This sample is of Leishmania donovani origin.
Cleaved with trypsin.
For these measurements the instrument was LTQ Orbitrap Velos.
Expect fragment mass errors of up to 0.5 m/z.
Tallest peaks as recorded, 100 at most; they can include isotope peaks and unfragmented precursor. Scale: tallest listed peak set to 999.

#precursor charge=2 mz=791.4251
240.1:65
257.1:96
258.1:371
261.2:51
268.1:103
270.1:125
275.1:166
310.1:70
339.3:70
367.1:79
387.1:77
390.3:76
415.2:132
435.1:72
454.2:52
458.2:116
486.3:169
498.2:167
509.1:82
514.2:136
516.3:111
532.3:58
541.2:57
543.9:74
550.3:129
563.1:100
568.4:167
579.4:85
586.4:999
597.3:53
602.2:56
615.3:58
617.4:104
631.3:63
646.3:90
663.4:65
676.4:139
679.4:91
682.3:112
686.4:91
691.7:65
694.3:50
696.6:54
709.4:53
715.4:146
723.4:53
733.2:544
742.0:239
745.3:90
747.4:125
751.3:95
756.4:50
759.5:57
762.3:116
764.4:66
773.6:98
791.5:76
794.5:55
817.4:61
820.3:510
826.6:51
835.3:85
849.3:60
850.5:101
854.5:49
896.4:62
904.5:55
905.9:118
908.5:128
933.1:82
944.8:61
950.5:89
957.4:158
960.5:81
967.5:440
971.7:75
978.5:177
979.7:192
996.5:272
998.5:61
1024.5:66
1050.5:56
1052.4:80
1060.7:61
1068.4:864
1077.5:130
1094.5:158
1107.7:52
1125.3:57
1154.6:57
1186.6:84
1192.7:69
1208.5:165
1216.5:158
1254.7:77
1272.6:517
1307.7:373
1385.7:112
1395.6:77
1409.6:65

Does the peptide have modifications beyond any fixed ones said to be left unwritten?
No reportable modification.

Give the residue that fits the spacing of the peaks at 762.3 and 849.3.
It works out to 87.0, which fits serine (S) (residue mass 87.0).

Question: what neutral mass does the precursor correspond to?
Applying (m/z − 1.00728) × 2 yields 1580.836 Da.

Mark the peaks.
257.1 → y2-18
275.1 → y2
310.1 → b3
339.3 → a4
367.1 → b4
390.3 → y3
486.3 → a5
514.2 → b5
586.4 → y5
597.3 → b6-18
615.3 → b6
715.4 → y6-18
733.2 → y6
742.0 → y13^2
762.3 → b7
820.3 → y7
849.3 → b8
967.5 → y8
978.5 → b9-18
996.5 → b9
1050.5 → y9-18
1068.4 → y9
1192.7 → b11
1272.6 → y11
1307.7 → b12
1385.7 → y12

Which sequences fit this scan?
VPLGFTFSFPVDQK
Probability correct: 99%

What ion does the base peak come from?
The m/z 586.4 peak is y5, meaning the last 5 residues (PVDQK), charge 1+.